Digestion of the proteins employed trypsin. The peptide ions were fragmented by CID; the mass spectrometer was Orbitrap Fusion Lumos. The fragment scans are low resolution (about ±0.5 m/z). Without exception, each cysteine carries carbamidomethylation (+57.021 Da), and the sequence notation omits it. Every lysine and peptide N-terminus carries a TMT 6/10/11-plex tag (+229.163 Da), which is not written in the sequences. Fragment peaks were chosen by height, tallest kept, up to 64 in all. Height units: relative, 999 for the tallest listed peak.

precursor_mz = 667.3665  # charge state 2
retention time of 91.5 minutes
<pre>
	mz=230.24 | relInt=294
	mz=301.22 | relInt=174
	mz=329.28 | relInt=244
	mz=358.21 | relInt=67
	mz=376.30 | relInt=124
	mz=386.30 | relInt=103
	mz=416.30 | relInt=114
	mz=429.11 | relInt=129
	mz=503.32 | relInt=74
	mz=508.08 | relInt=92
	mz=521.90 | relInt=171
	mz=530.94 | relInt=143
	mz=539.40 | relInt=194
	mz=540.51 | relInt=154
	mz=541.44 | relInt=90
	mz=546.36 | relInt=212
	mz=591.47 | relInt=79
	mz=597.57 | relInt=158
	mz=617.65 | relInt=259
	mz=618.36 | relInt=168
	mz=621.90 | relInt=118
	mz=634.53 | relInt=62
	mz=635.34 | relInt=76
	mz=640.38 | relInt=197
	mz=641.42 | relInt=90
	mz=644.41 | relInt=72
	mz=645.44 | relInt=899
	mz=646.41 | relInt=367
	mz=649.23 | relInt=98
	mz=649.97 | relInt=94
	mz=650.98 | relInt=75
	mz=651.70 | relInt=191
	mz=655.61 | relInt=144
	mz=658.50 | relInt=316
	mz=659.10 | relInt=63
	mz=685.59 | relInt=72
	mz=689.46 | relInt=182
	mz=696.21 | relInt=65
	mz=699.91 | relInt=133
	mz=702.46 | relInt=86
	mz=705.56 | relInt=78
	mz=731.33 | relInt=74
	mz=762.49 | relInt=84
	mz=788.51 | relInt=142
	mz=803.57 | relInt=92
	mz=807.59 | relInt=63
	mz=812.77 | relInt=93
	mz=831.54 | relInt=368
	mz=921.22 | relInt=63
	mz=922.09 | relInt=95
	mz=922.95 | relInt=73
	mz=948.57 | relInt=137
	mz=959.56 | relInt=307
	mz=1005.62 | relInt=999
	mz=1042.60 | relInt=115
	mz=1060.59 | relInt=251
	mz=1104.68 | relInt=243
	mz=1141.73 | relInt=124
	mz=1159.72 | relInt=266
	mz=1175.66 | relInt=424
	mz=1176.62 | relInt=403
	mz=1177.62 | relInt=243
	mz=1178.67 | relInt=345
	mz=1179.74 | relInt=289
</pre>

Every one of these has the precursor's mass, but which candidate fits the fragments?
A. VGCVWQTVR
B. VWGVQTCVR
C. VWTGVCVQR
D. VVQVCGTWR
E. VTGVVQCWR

A, that is, VGCVWQTVR.

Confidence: 99%
Interpreted peaks: a1 = 301.22, b1 = 329.28, b2 = 386.30, b3 = 546.36, b4 = 645.44, b4 M+1 = 646.41, precursor-H2O^2 = 658.50, y5 = 689.46, y6 = 788.51, b5 = 831.54, y7 = 948.57, b6 = 959.56, y8 = 1005.62, b7-H2O = 1042.60, b7 = 1060.59, b8-H2O = 1141.73, b8 = 1159.72